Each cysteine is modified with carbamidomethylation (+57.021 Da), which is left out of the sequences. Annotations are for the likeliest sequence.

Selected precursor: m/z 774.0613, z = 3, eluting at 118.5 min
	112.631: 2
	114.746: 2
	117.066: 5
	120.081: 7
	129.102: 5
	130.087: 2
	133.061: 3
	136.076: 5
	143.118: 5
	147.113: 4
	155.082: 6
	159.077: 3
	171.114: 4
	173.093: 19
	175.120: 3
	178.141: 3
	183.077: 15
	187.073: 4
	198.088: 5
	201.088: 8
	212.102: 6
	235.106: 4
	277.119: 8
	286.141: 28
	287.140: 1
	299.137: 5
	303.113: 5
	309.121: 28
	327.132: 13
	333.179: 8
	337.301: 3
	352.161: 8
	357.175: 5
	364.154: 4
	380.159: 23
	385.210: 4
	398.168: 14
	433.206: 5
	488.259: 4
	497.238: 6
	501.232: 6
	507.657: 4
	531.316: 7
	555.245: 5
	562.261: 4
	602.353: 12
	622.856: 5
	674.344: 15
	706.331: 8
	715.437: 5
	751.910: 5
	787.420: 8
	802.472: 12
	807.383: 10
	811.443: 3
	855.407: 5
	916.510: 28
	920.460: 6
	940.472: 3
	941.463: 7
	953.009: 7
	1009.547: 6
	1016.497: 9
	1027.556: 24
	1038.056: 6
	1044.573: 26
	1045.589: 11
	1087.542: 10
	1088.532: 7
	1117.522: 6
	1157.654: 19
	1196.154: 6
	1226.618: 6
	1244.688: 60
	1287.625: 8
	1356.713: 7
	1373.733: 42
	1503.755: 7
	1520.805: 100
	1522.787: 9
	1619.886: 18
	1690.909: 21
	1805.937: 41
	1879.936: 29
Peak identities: 147.113: y1, 333.179: y3, 531.316: y4, 602.353: y5, 715.437: y6, 802.472: y7, 916.510: y8, 1044.573: y9, 1157.654: y10, 1244.688: y11, 622.856: y11²⁺, 1373.733: y12, 1520.805: y13, 1619.886: y14, 1690.909: y15, 1805.937: y16, 953.009: y17²⁺, 201.088: b2, 1087.542: b21²⁺, 129.102: y1-H2O, 130.087: y1-NH3, 1027.556: y9-NH3, 1356.713: y12-NH3, 183.077: b2-H2O, 327.132: b4-H2O, 398.168: b5-H2O, 497.238: b6-H2O, 173.093: a2, 143.118: int AV-CO, 159.077: int SA, 171.114: int AV, 187.073: int DA, 277.119: int FE, 286.141: int AVD, 364.154: int FES, 385.210: int K[Butyryl]GE, 120.081: imm F
Match: EAGSAVDAVFESIQNSLAK[Butyryl]GEK, 50%
Observed mass: 2319.162 Da

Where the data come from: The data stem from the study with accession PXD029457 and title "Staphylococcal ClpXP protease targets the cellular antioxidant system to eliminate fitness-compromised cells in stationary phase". Sample from Staphylococcus aureus. The peptides come from proteins digested with trypsin. Source instrument: Orbitrap Fusion Lumos.